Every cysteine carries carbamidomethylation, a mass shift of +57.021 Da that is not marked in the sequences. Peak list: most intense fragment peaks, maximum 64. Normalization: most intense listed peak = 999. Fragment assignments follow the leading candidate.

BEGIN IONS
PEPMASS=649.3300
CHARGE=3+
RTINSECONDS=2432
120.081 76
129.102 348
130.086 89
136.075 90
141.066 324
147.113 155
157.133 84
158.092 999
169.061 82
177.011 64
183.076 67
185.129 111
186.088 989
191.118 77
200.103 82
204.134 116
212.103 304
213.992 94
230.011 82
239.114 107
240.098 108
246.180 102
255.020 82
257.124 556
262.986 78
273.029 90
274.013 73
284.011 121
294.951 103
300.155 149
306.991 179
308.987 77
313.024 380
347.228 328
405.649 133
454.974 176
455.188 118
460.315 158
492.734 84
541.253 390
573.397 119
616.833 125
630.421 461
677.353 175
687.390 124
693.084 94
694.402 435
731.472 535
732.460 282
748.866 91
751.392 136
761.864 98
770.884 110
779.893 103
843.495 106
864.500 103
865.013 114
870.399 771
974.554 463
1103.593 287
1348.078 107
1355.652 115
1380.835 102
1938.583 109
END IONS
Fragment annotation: 158.09: a2, 186.09: b2, 257.12: b3, 731.47: y7, 974.55: y9, 630.42: y6, 129.10: y1-H2O, 347.23: y3, 1103.59: y10, 460.32: y4, 147.11: y1, 300.16: internal ALD, 573.40: y5, 185.13: internal AL, 240.10: b3-NH3, 239.11: b3-H2O, 779.89: y15-H2O 2+, 246.18: y2, 130.09: y1-NH3, 157.13: internal AL-CO, 169.06: b2-NH3
Proposed peptide: NAALDAQ[Deamidated]SAEDQTGLLTVK
Match confidence: low, 60%
Alternatives: NAALDAQSAEDQTGLLTVK at M+1, very low, 35%
Species: Homo sapiens; Measured neutral mass: 1944.968 Da

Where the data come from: Organism: Homo sapiens. enzyme=trypsin. Fragmentation: HCD.